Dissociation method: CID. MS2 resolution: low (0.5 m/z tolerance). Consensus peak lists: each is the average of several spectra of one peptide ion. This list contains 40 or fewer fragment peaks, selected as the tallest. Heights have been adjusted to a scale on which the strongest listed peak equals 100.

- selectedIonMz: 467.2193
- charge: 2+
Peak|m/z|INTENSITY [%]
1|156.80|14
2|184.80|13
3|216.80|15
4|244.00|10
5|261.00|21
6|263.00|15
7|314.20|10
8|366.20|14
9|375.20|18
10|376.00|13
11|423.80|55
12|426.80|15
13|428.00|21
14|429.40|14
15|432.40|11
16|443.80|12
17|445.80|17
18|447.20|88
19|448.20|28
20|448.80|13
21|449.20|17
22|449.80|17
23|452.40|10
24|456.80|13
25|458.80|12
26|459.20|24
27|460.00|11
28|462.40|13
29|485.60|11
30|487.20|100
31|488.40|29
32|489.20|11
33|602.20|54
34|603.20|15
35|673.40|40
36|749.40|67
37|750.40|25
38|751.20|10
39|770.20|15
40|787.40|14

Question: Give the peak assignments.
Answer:
- 261.00: y2
- 487.20: y4
- 602.20: y5
- 749.40: y6
- 375.20: y6^2+
- 423.80: y7^2+
- 447.20: b4
- 673.40: b6
- 787.40: b7
- 314.20: b3-18
- 448.20: b4 iso1
- 488.40: y4 iso1
- 603.20: y5 iso1
- 750.40: y6 iso1

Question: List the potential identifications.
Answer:
1) SPFDPENK	99%

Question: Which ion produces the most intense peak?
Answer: That's y4 at m/z 487.20, in other words the last 4 residues (PENK), charge 1+.

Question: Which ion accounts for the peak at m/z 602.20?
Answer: At m/z 602.20 the ion is y5, which denotes the last 5 residues (DPENK), charge 1+.

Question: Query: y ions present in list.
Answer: y2, y4, y5, y6 and y7.

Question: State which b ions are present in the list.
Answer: b4, b6 and b7.